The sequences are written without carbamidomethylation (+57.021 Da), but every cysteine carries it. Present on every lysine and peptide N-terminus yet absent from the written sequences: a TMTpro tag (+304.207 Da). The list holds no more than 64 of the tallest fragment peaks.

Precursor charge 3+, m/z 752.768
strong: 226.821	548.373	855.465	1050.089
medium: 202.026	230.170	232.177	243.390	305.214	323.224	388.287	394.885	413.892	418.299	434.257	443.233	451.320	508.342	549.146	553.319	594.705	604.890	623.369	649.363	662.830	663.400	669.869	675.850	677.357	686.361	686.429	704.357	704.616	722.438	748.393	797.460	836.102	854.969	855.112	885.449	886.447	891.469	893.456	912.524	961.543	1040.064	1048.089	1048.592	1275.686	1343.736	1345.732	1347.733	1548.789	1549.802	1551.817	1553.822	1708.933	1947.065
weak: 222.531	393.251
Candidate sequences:
1. EGWAHYLKDPK	99%
PTMs: only the fixed ones | Molecular formula: C87[13C]21H165N19[15N]6O26 | Monoisotopic mass: 2255.2884 Da | Intensity explained: 31% | Bond coverage: 7 of 10 | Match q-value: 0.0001 | From protein: Thiamine pyrimidine synthase (nrtA, Q6MLI9) | Position in protein: 231-241 | Protein's organism: Bdellovibrio bacteriovorus | Measured neutral mass: 2255.282 Da | Order not fixed by the main ion series: G2-W3, Y6-K8
Marked peaks: 305.214: tag ion | 434.257: b1 | 443.233: b5++ | 451.320: y1 | 548.373: y2 | 649.363: a3 | 663.400: y3 | 677.357: b3 | 686.429: y6++ | 748.393: b4 | 797.460: b8++ | 854.969: b9++ | 885.449: b5 | 1708.933: b9

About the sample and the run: Sample species: Bdellovibrio bacteriovorus HD100. Recorded for this sample: strain: HD100 and K-12 MG1655; material: cell pellet; genotype: wild type; medium: Ca/HEPES buffer. The protease used was trypsin. The spectra were recorded on Orbitrap Fusion Lumos.